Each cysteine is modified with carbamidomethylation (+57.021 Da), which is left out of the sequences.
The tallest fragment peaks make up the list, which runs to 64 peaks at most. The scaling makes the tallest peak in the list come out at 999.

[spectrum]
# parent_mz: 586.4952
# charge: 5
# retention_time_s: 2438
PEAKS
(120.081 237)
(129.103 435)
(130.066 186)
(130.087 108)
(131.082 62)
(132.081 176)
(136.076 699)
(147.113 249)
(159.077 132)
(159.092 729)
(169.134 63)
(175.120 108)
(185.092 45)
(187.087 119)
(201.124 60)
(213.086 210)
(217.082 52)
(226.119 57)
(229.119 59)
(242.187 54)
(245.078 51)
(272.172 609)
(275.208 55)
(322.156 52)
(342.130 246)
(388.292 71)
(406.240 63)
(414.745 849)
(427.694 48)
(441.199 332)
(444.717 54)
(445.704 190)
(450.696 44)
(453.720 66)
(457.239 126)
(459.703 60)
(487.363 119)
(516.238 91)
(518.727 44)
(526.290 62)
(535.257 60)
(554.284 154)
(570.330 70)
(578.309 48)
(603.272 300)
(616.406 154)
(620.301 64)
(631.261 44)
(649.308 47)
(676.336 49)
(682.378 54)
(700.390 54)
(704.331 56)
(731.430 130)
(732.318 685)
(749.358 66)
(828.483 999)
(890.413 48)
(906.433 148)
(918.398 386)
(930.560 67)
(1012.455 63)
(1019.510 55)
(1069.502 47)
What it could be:
- TDRTEEWYGTQYKQEAIPDEVIKK with an M+1 precursor (90%)
Mods: none; Calculated mass: 2926.4349 Da; Intensity explained: 71%; From protein: Insulin-degrading enzyme (IDE, P14735); Position in protein: 489-512; Protein's organism: Homo sapiens; Residues the ladder does not order: T1-D2, R3-E5, Y8-I17
Matched peaks: 129.103 y1-H2O, 130.087 y1-NH3, 131.082 internal GT-CO, 136.076 immonium Y, 147.113 y1, 159.077 internal GT, 159.092 immonium W, 185.092 internal PD-CO, 201.124 internal EV-CO, 213.086 internal PD, 217.082 b2, 229.119 internal EV, 242.187 internal IK, 245.078 internal DE, 275.208 y2, 342.130 internal PDE, 388.292 y3, 414.745 y7++, 441.199 internal PDEV, 450.696 b7-H2O++, 457.239 internal KQEA, 459.703 b7++, 487.363 y4, 554.284 internal PDEVI, 603.272 b5, 616.406 y5, 682.378 internal PDEVIK, 731.430 y6, 732.318 b6, 828.483 y7, 918.398 b7

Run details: Sample organism: Homo sapiens. The digesting enzyme was trypsin. Fragmentation = HCD.